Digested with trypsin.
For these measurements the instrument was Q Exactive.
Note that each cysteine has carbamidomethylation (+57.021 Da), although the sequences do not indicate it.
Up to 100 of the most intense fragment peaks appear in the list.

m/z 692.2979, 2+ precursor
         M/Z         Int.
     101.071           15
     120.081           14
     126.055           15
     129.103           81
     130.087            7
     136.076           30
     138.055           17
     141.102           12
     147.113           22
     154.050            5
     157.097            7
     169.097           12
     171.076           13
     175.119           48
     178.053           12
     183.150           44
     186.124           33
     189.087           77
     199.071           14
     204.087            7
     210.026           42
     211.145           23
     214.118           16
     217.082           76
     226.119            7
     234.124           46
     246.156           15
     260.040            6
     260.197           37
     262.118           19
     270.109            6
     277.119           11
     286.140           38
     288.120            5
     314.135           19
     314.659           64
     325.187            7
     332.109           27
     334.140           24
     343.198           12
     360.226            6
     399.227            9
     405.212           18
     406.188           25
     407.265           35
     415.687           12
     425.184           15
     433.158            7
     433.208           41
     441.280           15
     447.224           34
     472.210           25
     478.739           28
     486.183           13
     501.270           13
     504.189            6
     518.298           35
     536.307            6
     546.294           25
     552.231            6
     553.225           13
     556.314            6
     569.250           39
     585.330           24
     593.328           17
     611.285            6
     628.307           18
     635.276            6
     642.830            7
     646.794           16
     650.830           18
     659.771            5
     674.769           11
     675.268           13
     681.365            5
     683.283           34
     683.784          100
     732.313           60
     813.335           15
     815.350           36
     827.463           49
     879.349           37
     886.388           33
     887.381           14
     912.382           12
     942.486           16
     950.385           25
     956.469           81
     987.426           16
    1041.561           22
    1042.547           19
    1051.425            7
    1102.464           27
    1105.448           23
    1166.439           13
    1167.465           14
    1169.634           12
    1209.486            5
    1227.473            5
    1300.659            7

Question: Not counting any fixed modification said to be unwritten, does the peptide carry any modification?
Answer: No modifications to list.

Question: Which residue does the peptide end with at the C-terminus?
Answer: Arginine, written R.

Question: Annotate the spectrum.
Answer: {"y1 +R": 175.12, "y3 +HC": 472.21, "y4 +R": 628.31, "y6++ +SD": 415.69, "y9++ +FYE": 635.28, "b2 +NF": 262.12, "b3 +Y": 425.18, "b7": 912.38, "b9 +HC": 1209.49, "y4-NH3": 611.29, "y6-NH3": 813.34, "y8-NH3": 1105.45, "y8-NH3++": 553.23, "a2": 234.12, "p-H2O++": 683.28, "p-NH3++": 683.78, "immonium F": 120.08, "immonium Y": 136.08}

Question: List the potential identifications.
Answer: NFYESDRHCR (0.99)

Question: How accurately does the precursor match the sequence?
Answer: Computed m/z 692.2966, giving +1.9 ppm error.